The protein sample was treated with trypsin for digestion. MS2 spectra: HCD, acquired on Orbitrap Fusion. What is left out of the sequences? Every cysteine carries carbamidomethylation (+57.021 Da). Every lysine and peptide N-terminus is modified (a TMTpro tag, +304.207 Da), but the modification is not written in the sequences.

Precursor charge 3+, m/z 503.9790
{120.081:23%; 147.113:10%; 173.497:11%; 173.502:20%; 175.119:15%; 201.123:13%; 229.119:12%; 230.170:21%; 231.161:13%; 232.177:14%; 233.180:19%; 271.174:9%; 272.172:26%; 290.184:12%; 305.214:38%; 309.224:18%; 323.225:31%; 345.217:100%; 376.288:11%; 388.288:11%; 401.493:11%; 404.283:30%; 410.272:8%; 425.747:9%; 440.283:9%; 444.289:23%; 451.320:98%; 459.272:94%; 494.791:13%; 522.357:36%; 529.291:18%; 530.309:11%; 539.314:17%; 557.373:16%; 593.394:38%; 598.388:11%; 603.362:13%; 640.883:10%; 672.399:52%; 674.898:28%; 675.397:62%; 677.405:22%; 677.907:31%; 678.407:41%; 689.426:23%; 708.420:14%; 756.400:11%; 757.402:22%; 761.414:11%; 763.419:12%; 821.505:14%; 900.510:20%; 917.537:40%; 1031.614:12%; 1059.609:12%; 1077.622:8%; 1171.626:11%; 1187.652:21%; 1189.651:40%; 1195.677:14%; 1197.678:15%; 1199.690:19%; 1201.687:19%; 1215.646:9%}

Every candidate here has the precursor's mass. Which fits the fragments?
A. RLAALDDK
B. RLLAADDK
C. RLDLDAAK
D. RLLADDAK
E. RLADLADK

Choice C (RLDLDAAK).

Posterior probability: 99%
Peaks accounted for: internal LD-28 201.123; internal LD 229.119; b1^2+ 231.161; intact tag 305.214; b3^2+ 345.217; y1 451.320; b5^2+ 459.272; b6^2+ 494.791; y2 522.357; b7^2+ 530.309; b2-17 557.373; y3 593.394; b3-17 672.399; b3 689.426; y4 708.420; y5 821.505; b5-17 900.510; b5 917.537; y7-18 1031.614; b7 1059.609